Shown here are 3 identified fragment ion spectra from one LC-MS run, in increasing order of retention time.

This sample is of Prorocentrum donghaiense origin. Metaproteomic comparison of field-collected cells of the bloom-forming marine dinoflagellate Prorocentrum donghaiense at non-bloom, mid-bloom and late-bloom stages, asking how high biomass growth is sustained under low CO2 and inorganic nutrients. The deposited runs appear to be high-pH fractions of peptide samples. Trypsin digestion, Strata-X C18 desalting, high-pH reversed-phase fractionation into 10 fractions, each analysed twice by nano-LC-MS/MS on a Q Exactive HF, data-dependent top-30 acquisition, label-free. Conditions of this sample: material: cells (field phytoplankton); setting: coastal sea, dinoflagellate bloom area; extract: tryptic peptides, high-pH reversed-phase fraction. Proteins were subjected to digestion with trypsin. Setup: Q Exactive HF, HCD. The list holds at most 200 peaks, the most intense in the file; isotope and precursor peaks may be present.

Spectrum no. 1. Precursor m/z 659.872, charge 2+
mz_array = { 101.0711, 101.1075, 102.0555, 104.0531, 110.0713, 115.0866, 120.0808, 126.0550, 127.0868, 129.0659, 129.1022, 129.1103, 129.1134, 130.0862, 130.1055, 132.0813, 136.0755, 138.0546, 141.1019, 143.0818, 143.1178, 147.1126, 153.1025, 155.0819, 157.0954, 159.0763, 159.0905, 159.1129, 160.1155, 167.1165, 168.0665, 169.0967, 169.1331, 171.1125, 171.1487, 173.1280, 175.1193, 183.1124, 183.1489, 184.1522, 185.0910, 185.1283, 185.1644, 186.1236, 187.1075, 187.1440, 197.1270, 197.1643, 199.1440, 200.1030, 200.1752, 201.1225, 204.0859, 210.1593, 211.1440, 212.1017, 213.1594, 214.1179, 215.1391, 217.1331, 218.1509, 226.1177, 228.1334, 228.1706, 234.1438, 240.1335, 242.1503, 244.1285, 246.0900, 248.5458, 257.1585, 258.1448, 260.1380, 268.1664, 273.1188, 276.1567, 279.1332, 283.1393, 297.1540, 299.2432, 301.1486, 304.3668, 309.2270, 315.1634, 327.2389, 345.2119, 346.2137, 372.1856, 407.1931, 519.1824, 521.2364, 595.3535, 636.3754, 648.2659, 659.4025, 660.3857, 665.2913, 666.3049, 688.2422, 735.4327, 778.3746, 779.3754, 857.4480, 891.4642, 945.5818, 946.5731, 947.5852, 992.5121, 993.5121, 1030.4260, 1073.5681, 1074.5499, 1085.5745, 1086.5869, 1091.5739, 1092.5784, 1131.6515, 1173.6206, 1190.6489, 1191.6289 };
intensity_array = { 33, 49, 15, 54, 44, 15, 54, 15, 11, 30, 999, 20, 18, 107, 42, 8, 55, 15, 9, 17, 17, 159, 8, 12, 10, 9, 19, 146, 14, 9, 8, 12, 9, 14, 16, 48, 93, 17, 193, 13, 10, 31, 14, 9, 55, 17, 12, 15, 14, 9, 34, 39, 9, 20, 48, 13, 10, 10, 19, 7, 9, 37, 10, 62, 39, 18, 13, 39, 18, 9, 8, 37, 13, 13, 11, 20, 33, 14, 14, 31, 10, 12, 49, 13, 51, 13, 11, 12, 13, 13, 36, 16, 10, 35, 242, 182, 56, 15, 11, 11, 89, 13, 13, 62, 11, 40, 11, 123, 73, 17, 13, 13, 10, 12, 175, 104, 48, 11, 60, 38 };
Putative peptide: KVVTLLQNM(ox)Q(deam)K (prob. 90%)
Theoretical neutral mass: 1317.7326 Da | Measured neutral mass: 1317.729 Da | Residues the ladder does not order: Q7-M9
Fragment annotation: imm(Q) (101.0711), a1 (101.1075), imm(M) (104.0531), y1-H2O (129.1022), y1-NH3 (130.0862), y1 (147.1126), a2 (200.1752), b2-H2O (210.1593), b2-NH3 (211.1440), b2 (228.1706), y2-H2O (258.1448), y2 (276.1567), a3 (299.2432), b3-H2O (309.2270), b3 (327.2389), y5-NH3 (648.2659), y5 (665.2913), y6 (778.3746), y6 M+1 (779.3754), y7 (891.4642), y8 (992.5121), y8 M+1 (993.5121), y9-H2O (1073.5681), y9-NH3 (1074.5499), y9 (1091.5739), y9 M+1 (1092.5784), y10-NH3 (1173.6206), y10 (1190.6489)

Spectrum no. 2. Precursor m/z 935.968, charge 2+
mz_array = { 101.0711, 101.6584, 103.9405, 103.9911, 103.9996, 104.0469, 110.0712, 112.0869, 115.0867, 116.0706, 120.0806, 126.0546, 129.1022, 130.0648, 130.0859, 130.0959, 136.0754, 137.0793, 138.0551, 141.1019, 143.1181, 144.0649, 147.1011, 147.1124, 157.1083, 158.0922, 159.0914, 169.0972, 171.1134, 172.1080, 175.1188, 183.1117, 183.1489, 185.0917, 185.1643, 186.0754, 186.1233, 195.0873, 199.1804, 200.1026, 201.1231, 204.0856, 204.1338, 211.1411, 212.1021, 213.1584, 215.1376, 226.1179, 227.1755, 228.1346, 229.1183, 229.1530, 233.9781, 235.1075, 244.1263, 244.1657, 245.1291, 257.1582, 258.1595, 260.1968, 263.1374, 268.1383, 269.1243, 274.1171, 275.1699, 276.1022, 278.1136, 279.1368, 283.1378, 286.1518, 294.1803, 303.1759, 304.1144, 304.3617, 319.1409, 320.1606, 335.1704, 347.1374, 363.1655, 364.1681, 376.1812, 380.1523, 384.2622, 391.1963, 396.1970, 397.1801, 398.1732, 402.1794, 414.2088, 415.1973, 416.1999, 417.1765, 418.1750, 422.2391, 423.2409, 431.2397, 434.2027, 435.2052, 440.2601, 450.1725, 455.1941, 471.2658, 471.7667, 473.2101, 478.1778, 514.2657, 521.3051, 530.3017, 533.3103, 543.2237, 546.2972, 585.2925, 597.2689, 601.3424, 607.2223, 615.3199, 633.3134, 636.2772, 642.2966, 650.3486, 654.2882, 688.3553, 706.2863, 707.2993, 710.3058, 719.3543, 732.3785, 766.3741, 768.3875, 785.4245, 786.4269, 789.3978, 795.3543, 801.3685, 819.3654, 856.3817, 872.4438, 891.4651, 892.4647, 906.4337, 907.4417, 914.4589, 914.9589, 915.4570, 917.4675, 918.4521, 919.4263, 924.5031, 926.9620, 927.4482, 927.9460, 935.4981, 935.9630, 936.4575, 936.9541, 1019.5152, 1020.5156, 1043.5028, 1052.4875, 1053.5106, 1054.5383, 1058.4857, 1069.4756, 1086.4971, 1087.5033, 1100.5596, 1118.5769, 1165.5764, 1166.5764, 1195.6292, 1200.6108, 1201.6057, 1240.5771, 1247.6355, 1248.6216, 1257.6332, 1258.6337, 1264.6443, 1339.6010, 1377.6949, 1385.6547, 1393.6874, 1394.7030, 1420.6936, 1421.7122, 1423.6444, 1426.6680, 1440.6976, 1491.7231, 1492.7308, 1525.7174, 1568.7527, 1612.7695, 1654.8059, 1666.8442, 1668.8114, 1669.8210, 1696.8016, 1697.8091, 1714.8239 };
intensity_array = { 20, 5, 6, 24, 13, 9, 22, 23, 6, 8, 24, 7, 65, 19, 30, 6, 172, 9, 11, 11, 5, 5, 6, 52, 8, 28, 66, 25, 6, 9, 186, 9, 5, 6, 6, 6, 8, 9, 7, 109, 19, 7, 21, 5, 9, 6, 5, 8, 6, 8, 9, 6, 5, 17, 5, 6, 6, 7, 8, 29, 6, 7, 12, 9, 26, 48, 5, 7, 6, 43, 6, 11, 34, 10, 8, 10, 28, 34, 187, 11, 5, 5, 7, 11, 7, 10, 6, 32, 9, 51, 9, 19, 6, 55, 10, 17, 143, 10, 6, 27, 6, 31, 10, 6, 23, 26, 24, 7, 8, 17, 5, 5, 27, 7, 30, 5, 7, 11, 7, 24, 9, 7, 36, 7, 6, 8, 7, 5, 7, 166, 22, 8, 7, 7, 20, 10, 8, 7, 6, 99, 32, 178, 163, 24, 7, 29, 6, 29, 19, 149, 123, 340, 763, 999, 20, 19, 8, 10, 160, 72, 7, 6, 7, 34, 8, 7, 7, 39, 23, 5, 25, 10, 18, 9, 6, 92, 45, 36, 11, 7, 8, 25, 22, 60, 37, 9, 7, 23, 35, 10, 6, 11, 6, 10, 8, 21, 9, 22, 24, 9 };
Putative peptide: (carb)-GVYAYGFERPSAVQQR (prob. 90%)
Theoretical neutral mass: 1869.9122 Da | Measured neutral mass: 1869.921 Da | Residues the ladder does not order: G1-V2, F7-E8, P10-S11
Fragment annotation: imm(Q) (101.0711), imm(R-NH3) (112.0869), imm(F) (120.0806), imm(Y) (136.0754), imm(Y) M+1 (137.0793), internal AV-CO (143.1181), y1-H2O (157.1083), y1-NH3 (158.0922), internal AV (171.1134), a2 (172.1080), y1 (175.1188), internal PS (185.0917), b2 (200.1026), internal VQ (228.1346), internal YA (235.1075), internal VY (263.1374), y2-NH3 (286.1518), y2 (303.1759), a3 (335.1704), b3 (363.1655), b3 M+1 (364.1681), internal YAY (398.1732), y3-NH3 (414.2088), y3 (431.2397), b4 (434.2027), b4 M+1 (435.2052), internal YAYG (455.1941), y8²⁺ (471.2658), y8²⁺ M+1 (471.7667), y4 (530.3017), b5 (597.2689), y5 (601.3424), b6-H2O (636.2772), b6 (654.2882), y7 (785.4245), y7 M+1 (786.4269), y8-NH3 (924.5031), p-H2O²⁺ (926.9620), p-NH3²⁺ (927.4482), p-NH3²⁺ M+1 (927.9460), p²⁺ (935.9630), p²⁺ M+1 (936.4575), p²⁺ M+2 (936.9541), b9-NH3 (1069.4756), b9 (1086.4971), b9 M+1 (1087.5033), y10-NH3 (1200.6108), y10-NH3 M+1 (1201.6057), y11-NH3 (1257.6332), y11-NH3 M+1 (1258.6337), y12-NH3 (1420.6936), b13 (1440.6976), y13-NH3 (1491.7231), y13-NH3 M+1 (1492.7308), b14 (1568.7527), y14-NH3 (1654.8059), a15 (1668.8114), a15 M+1 (1669.8210), b15 (1696.8016), b15 M+1 (1697.8091)

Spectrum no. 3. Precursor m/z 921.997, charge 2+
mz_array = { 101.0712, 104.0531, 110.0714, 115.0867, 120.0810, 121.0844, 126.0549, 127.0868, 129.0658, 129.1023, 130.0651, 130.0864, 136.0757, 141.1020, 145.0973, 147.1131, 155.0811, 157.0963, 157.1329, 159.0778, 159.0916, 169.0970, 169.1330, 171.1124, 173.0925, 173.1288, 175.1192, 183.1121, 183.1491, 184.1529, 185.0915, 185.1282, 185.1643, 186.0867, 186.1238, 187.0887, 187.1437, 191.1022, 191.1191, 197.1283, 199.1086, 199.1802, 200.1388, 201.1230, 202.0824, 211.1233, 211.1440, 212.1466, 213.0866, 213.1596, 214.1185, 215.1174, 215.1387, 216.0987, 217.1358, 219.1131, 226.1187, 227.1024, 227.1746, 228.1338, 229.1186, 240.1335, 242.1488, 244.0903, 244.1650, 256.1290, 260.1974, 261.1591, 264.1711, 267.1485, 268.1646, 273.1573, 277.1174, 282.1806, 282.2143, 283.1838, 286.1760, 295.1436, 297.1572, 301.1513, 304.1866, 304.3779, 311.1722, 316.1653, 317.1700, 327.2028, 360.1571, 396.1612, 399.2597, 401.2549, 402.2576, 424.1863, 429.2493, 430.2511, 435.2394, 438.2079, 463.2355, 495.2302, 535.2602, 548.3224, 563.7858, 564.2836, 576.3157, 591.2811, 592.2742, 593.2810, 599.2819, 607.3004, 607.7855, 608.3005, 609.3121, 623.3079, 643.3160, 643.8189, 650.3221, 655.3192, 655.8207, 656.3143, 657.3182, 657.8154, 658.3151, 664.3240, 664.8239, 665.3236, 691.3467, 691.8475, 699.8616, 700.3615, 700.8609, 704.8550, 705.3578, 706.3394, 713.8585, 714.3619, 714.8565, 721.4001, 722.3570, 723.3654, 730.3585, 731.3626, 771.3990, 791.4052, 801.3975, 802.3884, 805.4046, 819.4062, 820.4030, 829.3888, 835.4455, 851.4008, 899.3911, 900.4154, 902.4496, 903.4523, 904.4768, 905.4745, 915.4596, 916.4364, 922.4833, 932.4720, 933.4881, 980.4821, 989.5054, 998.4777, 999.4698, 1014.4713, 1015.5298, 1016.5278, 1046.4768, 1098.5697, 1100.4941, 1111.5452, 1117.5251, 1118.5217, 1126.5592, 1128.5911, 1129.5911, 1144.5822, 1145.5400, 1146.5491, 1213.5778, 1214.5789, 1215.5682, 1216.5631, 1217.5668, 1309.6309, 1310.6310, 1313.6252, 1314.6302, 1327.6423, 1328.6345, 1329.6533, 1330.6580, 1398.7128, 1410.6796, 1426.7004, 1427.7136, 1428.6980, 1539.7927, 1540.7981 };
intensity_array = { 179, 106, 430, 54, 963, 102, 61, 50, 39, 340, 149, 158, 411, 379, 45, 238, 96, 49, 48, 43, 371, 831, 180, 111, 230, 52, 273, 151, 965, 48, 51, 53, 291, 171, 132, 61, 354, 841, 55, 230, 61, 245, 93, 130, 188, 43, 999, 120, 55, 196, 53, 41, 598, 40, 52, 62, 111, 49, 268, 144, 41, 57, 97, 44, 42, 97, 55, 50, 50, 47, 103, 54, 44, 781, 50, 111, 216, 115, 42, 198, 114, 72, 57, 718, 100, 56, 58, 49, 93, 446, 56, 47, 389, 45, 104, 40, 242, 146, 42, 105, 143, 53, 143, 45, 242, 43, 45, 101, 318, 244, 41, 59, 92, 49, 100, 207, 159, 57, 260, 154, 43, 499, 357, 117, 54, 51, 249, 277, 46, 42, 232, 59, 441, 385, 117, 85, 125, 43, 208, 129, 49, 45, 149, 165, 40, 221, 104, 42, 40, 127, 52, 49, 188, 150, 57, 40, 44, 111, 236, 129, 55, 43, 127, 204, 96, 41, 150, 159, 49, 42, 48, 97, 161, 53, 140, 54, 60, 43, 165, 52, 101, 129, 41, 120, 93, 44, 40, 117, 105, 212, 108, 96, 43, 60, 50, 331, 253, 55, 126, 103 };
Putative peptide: LPAFFENLGHSNVILTA (prob. 98%)
Theoretical neutral mass: 1841.9676 Da | Measured neutral mass: 1841.979 Da | Specificity: one end was not made by the enzyme | Residues the ladder does not order: L1-P2, L8-G9, T16-A17
Fragment annotation: imm(H) (110.0714), imm(F) (120.0810), imm(F) M+1 (121.0844), internal PA-CO (141.1020), internal PA (169.0970), internal LG (171.1124), y2-H2O (173.0925), a2 (183.1491), a2 M+1 (184.1529), internal VI-CO (185.1643), internal NV-CO (186.1238), internal LT-CO (187.1437), y2 (191.1022), internal AF-CO (191.1191), internal LT-H2O (197.1283), internal IL-CO (199.1802), internal NL-CO (200.1388), internal SN (202.0824), b2 (211.1440), b2 M+1 (212.1466), internal VI (213.1596), internal NV (214.1185), internal LT (215.1387), internal EN-CO (216.0987), internal AF (219.1131), internal IL (227.1746), internal NL (228.1338), internal EN (244.0903), b3-H2O (264.1711), internal FF-CO (267.1485), internal FE (277.1174), b3 (282.1806), b3 M+1 (283.1838), y3-H2O (286.1760), internal FF (295.1436), internal SNV (301.1513), y3 (304.1866), internal PAF (316.1653), internal PAF M+1 (317.1700), internal NVI (327.2028), internal GHSN (396.1612), y4-H2O (399.2597), a4 (401.2549), a4 M+1 (402.2576), internal FFE (424.1863), b4 (429.2493), b4 M+1 (430.2511), internal HSNV (438.2079), internal PAFF (463.2355), a5 (548.3224), b10²⁺ (563.7858), b10²⁺ M+1 (564.2836), b5 (576.3157), internal PAFFE (592.2742), internal PAFFE M+1 (593.2810), b11²⁺ (607.3004), b12-H2O²⁺ (655.3192), b12-H2O²⁺ M+1 (655.8207), b12²⁺ (664.3240), b12²⁺ M+1 (664.8239), b12²⁺ M+2 (665.3236), b13-H2O²⁺ (704.8550), b6 (705.3578), b13²⁺ (713.8585), b13²⁺ M+1 (714.3619), a7 (791.4052), b7-H2O (801.3975), b7 (819.4062), b7 M+1 (820.4030), b8-NH3 (915.4596), b9 (989.5054), a10 (1098.5697), b10 (1126.5592), b12-H2O (1309.6309), b12-H2O M+1 (1310.6310), b12 (1327.6423), b12 M+1 (1328.6345), a13 (1398.7128), b13 (1426.7004), b13 M+1 (1427.7136), b14 (1539.7927), b14 M+1 (1540.7981)